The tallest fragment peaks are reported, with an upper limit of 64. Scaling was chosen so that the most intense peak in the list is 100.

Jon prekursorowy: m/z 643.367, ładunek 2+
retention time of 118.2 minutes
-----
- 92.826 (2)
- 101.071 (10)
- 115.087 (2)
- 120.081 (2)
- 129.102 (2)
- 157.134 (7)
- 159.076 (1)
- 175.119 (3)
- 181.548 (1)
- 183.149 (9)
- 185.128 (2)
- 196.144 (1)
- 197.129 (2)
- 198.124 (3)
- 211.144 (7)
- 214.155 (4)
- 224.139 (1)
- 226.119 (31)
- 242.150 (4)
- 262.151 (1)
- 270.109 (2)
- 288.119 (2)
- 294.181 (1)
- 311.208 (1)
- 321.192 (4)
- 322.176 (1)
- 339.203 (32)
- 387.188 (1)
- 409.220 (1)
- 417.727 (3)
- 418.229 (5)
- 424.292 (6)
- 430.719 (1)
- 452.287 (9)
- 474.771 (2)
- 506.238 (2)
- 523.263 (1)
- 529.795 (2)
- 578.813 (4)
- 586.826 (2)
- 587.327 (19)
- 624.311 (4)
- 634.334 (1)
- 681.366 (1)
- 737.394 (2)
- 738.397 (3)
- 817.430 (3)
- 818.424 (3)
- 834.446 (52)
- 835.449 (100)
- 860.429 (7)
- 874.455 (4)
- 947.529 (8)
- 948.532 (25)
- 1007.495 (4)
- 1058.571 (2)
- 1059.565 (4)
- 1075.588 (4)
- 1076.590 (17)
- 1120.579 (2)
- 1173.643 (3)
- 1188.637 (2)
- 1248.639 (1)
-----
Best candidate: LPQLPITNFSR
Confidence: firm, 99%
Intensity explained: 37% | Bonds covered: 10 of 10 | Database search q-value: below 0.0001 | Protein match: Filamin-A (FLNA, P21333) | Organism: Homo sapiens | Neutral mass: 1284.719 Da
Identified fragments: Imm-Q at 101.07, Imm-F at 120.08, y1 at 175.12, a2 at 183.15, b2 at 211.14, y2 at 262.15, a3 at 311.21, b3-H2O at 321.19, b3-NH3 at 322.18, b3 at 339.20, y3 at 409.22, y7++ at 417.73, a4 at 424.29, b4 at 452.29, y4-NH3 at 506.24, y4 at 523.26, y10++ at 586.83, y5 at 624.31, y6 at 737.39, y7 at 834.45, y8 at 947.53, y9-NH3 at 1058.57, y9 at 1075.59

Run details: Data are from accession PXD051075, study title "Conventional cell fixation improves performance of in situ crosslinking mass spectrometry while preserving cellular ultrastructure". Species in the dataset: Escherichia coli and Homo sapiens. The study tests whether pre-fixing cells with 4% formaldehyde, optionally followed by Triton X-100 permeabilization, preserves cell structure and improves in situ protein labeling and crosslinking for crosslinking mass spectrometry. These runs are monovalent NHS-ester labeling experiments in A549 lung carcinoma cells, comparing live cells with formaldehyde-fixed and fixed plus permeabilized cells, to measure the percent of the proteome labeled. Conditions of this sample: strain: A549; material: cells; treatment: no fixation; dose: 1 mM labeling reagent; time: 30 min labeling; medium: Ham's F-12K with 10% FBS. The sample was digested using trypsin. Setup: Orbitrap Eclipse, HCD.